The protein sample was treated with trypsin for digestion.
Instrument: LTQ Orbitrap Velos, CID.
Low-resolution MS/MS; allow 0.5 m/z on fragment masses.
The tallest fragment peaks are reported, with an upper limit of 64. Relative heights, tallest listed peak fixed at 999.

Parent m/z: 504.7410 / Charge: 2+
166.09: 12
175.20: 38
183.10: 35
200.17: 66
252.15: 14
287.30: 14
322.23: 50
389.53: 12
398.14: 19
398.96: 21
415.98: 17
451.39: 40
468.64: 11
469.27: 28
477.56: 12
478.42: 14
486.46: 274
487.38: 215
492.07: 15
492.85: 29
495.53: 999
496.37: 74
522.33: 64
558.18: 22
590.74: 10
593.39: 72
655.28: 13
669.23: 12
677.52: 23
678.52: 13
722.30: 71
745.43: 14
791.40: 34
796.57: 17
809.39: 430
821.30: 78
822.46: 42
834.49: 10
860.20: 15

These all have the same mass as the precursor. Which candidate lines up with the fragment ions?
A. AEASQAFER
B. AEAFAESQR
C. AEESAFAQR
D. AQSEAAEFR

D, AQSEAAEFR.

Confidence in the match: confident
Fragment matches: 175.20 y_1+, 322.23 y_2+, 451.39 y_3+, 522.33 y_4+, 593.39 y_5+, 722.30 y_6+, 809.39 y_7+, 200.17 b_2+, 558.18 b_6+, 791.40 y_7-H2O+, 183.10 b_2-NH3+, 495.53 precursor-H2O++